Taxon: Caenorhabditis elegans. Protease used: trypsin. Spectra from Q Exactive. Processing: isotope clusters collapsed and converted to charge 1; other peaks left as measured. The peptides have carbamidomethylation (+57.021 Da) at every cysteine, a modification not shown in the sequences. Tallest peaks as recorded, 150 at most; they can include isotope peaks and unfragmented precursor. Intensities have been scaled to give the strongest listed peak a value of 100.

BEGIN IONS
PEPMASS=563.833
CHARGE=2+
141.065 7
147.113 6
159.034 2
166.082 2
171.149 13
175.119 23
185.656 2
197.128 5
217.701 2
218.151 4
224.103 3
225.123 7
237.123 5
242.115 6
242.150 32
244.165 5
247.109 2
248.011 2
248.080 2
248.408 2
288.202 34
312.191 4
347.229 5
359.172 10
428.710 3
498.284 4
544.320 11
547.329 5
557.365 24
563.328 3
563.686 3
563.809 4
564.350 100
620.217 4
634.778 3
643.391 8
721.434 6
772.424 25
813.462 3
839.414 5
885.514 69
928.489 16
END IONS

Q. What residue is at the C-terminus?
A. R = arginine.

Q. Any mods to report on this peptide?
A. Negative.

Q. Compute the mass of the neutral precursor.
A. 1125.651 Da, the result of (m/z minus 1.00728) times 2.

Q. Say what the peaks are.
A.
175.119	y1
225.123	b2-17
242.150	b2
288.202	y2
498.284	y8-18^2
544.320	y4
643.391	y5
772.424	y6
885.514	y7

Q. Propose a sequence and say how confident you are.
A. LQIEVQQIR, probability 0.99

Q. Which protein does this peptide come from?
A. Myosin-1 (myo-1, P02567), residues 1568 to 1576.